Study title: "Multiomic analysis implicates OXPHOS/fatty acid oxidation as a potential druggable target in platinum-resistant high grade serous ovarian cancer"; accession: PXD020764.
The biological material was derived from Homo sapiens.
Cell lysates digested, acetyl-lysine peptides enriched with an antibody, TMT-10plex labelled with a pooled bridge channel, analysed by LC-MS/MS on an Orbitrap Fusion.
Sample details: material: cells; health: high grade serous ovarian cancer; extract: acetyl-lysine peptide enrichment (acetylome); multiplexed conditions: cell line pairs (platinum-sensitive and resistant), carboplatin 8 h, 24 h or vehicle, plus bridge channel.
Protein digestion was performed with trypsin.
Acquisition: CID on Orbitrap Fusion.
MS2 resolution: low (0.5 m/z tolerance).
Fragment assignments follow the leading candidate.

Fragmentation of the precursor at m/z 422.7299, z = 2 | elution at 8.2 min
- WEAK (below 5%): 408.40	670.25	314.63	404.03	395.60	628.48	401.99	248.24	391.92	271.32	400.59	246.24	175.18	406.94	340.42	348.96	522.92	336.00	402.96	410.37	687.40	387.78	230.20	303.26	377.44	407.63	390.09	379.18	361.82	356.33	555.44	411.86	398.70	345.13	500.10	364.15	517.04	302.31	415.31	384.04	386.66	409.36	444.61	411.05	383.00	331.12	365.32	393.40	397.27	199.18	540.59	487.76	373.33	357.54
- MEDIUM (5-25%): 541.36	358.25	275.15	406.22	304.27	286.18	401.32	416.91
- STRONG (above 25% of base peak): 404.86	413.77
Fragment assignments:
175.18 → y1
541.36 → y4
628.48 → y5
358.25 → y6^2
304.27 → b3
401.32 → b4
286.18 → b3-18
413.77 → precursor-18^2
Top candidate: [Acetyl]-SSSPVK[Acetyl]R [99%]
Molecular formula: C35H61N11O13; Bond coverage: 5 of 6; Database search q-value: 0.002; Protein's organism: Homo sapiens; Neutral mass: 843.445 Da; Order not shown by the fragments: V5-K6